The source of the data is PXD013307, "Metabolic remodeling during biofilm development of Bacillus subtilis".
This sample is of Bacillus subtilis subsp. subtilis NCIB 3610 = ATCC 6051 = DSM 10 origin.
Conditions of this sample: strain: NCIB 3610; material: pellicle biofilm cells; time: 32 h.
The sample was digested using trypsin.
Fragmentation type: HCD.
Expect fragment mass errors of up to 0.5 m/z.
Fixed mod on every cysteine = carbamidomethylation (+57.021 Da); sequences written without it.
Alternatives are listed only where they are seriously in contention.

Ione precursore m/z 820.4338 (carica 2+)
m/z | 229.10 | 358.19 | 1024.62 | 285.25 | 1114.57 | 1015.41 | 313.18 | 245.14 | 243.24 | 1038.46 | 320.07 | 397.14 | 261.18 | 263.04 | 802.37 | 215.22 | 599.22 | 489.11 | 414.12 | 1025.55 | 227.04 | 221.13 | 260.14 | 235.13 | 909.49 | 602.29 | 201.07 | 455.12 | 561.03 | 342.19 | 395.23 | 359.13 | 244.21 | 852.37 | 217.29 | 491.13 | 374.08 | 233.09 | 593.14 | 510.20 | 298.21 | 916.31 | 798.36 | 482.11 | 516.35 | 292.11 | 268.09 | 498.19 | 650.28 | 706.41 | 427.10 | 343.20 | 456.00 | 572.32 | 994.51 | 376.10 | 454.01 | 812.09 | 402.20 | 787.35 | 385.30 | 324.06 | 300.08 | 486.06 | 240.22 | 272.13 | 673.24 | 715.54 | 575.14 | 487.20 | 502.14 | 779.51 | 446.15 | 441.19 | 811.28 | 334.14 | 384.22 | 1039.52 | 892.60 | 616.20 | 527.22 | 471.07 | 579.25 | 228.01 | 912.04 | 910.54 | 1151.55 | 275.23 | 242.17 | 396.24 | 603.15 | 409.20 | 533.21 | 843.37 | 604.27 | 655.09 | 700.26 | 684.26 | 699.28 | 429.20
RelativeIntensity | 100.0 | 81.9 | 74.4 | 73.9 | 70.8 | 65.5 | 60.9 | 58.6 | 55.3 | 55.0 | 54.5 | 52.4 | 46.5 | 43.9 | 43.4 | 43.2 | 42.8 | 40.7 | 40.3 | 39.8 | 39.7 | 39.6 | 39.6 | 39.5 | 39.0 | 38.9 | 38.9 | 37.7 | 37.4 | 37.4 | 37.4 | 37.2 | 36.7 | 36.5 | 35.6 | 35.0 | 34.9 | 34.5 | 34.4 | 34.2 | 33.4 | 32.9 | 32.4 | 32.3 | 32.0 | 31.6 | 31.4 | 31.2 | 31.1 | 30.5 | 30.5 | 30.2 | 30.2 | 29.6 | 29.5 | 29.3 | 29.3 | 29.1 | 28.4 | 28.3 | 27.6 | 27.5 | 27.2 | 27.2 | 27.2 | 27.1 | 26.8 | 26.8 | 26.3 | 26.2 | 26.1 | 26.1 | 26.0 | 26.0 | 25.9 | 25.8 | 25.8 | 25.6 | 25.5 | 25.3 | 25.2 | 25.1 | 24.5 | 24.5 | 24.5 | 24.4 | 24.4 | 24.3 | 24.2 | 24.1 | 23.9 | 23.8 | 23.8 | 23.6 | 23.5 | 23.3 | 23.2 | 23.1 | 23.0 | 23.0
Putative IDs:
1) IDEMLEGHLTQLLK, probable
PTMs: none | Elemental formula: C72H122N18O23S | Mass error: -7.3 ppm | Explained intensity: 19% | Protein match: Probable cytosol aminopeptidase (pepA, O32106) | Location: 31-44 | Protein's organism: Bacillus subtilis
Labelled peaks:
  260.14 y2+
  602.29 y5+
  715.54 y6+
  852.37 y7+
  909.49 y8+
  1151.55 y10+
  706.41 y12++
  229.10 b2+
  358.19 b3+
  489.11 b4+
  242.17 y2-H2O+
  471.07 b4-H2O+
  201.07 a2+
  1038.46 y9+ or b9+
  811.28 prec-H2O++
  910.54 y8+ iso1